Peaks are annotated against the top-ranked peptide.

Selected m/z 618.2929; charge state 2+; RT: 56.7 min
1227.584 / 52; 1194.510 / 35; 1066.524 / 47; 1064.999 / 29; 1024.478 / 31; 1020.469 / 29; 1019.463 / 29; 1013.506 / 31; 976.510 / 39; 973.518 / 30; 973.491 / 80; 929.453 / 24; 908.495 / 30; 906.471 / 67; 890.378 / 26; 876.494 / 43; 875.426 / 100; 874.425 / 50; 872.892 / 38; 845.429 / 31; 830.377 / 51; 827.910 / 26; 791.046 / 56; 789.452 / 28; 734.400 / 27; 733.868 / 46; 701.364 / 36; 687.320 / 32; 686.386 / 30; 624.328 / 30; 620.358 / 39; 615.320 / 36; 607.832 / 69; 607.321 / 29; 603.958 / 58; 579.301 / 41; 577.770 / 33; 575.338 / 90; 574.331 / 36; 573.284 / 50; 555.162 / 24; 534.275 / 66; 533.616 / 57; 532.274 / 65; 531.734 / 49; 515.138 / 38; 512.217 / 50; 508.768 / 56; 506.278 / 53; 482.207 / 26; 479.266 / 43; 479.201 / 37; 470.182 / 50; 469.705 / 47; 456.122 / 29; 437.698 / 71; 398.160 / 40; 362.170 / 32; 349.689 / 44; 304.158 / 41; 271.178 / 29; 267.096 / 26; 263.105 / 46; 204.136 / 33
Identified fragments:
| m/z | ion |
|---|---|
| 304.16 | y2 |
| 532.27 | y4 |
| 874.43 | y7 |
| 973.49 | y8 |
| 263.11 | b2 |
| 362.17 | b3 |
Candidates, best first:
* DFVDVQIDER 0.90
PTMs: none | Molecular formula: C53H82N14O20 | Mass error: -9.5 ppm | Matched intensity: 11% | Cleavages seen: 4 of 9 | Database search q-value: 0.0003 | Stretches of unproven order: D1-F2, D4-Q6, I7-D8, E9-R10

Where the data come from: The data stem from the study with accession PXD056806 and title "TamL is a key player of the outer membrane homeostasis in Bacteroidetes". Source organism: Flavobacterium johnsoniae. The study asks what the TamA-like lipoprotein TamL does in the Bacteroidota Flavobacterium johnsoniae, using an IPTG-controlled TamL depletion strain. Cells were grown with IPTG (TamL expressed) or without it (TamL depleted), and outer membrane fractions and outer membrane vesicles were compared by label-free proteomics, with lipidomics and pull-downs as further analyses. Experimental condition: medium: CYE medium. Proteins were subjected to digestion with trypsin. Instrument used: timsTOF Pro.